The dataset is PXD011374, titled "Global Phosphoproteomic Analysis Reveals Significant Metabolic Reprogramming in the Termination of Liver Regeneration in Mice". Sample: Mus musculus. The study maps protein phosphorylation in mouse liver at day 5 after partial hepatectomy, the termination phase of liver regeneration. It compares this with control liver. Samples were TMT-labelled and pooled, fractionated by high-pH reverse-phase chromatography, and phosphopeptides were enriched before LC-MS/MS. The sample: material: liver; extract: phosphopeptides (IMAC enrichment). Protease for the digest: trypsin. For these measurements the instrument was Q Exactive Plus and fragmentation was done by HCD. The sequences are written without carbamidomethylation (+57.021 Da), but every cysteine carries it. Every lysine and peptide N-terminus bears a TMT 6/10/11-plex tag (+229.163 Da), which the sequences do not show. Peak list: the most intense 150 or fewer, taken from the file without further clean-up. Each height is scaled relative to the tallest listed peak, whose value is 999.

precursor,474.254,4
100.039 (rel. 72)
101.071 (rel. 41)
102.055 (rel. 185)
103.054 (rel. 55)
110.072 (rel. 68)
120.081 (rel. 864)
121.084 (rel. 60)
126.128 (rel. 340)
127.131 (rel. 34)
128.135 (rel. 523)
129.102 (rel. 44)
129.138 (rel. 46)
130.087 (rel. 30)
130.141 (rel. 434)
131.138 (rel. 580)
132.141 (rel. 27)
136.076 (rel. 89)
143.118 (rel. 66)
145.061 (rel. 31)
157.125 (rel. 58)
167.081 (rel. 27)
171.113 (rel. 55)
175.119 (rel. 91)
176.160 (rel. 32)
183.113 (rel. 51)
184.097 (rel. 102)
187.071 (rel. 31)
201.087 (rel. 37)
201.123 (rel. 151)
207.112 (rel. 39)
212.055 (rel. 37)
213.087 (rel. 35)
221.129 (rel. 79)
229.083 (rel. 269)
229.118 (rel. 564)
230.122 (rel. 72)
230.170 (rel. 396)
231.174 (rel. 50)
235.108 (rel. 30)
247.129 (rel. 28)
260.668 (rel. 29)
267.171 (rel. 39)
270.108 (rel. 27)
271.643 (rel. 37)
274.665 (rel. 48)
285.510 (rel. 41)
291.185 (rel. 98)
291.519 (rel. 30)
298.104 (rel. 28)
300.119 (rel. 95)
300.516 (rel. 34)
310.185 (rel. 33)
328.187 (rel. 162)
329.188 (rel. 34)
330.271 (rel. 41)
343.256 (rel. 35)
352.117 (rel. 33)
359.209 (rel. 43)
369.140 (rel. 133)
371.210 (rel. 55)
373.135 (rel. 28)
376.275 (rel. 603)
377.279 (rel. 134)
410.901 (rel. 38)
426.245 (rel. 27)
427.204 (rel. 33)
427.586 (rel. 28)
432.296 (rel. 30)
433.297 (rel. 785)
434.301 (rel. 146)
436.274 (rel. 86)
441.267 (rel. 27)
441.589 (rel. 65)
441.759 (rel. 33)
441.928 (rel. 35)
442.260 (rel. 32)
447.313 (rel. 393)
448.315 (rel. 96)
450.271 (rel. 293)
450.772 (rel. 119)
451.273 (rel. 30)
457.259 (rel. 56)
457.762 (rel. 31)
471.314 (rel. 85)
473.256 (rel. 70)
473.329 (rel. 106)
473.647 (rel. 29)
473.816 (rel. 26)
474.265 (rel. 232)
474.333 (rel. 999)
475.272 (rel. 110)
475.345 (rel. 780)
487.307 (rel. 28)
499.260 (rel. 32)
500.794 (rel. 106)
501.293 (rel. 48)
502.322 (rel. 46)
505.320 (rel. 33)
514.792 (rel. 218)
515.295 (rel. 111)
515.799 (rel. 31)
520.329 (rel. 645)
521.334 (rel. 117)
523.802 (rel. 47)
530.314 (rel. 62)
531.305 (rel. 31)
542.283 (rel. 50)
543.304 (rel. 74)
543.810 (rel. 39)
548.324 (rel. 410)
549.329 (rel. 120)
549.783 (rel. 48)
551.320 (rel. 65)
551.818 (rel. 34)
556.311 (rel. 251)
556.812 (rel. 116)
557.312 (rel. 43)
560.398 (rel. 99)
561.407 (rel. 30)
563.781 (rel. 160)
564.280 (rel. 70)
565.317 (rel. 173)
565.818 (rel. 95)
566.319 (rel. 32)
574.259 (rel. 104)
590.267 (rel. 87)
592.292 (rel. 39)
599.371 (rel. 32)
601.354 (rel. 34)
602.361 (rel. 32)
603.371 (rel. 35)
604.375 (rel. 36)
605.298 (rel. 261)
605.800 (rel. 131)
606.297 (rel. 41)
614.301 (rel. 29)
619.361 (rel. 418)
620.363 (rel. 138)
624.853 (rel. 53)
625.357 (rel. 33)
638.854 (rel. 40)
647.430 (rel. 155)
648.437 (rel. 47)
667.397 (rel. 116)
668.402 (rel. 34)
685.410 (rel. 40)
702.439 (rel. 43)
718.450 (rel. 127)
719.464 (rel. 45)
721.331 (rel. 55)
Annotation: 120.081 [immonium F], 433.297 [y2], 520.329 [y3], 376.275 [y1], 131.138 [reporter], 128.135 [reporter], 130.141 [reporter], 619.361 [y7-NH3 2+], 230.170 [whole tag], 126.128 [reporter], 450.271 [b4-H3PO4 2+], 605.298 [b6-H2O 2+], 514.792 [b5-H3PO4 2+], 102.055 [immonium E], 565.317 [b6-H3PO4 2+], 563.781 [b5 2+], 434.301 [y2 13C], 377.279 [y1 13C], 605.800 [b6-H2O 2+ 13C], 450.772 [b4-H3PO4 2+ 13C], 521.334 [y3 13C], 667.397 [y4], 515.295 [b5-H3PO4 2+ 13C], 565.818 [b6-H3PO4 2+ 13C], 564.280 [b5 2+ 13C], 121.084 [immonium F 13C], 231.174 [whole tag 13C], 129.138 [reporter], 502.322 [y3-H2O], 359.209 [b1], 606.297 [b6-H2O 2+ 13C2], 638.854 [b7-H3PO4 2+], 207.112 [internal FS-CO], 668.402 [y4 13C], 127.131 [reporter], 566.319 [b6-H3PO4 2+ 13C2], 499.260 [b4 2+], 145.061 [internal SG], 515.799 [b5-H3PO4 2+ 13C2], 235.108 [internal FS], 451.273 [b4-H3PO4 2+ 13C2], 260.668 [y3 2+], 614.301 [b6 2+], 487.307 [internal KE], 132.141 [reporter 13C]
Sequence: ENS[+79.9663]KETFSGK - 0.99
Formula: C71[13C]12H136N16[15N]3O28P | Share of listed intensity explained: 48% | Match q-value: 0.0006 | Protein match: Zinc finger MYM-type protein 4 (Zmym4, A2A791) | Protein positions: 159-168 | Neutral mass: 1892.987 Da